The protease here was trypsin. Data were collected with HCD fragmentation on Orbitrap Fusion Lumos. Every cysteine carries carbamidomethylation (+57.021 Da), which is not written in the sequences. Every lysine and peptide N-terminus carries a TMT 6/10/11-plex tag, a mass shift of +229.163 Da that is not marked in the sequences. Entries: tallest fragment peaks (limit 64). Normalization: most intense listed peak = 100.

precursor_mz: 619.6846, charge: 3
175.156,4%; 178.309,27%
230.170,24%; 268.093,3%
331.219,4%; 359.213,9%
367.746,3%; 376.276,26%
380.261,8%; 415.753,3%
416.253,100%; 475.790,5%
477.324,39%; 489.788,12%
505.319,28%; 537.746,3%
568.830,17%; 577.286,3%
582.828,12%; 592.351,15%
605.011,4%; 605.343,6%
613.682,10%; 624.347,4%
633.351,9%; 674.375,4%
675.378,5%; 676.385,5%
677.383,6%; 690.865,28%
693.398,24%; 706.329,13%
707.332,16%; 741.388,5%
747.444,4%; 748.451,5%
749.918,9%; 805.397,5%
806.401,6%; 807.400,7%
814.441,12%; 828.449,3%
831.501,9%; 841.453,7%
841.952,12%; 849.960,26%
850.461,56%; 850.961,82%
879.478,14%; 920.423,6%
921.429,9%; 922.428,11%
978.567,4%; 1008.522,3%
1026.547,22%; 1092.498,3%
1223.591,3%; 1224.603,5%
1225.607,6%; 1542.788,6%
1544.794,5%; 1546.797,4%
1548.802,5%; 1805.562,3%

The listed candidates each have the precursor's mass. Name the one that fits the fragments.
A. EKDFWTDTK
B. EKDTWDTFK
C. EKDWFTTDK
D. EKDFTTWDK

A, that is, EKDFWTDTK. A count of matched b and y ions gives 16 for A, 7 for B, 11 for C and 11 for D.

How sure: very high, 99%
Assigned peaks: 230.170 is intact tag | 331.219 is a1+ | 359.213 is b1+ | 376.276 is y1+ | 416.253 is b3++ | 477.324 is y2+ | 489.788 is b4++ | 582.828 is b5++ | 592.351 is y3+ | 613.682 is prec-H2O+++ | 624.347 is b6-H2O++ | 633.351 is b6++ | 690.865 is b7++ | 693.398 is y4+ | 741.388 is b8++ | 749.918 is y8++ | 831.501 is b3+ | 879.478 is y5+ | 978.567 is b4+ | 1026.547 is y6+
Further peaks fit a co-eluting peptide: ESMEVDTSELEK, charge 3, m/z 618.99; its peaks: 505.319 is y2+ | 577.286 is b3+ | 706.329 is b4+ | 747.444 is y4+ | 805.397 is b5+ | 920.423 is b6+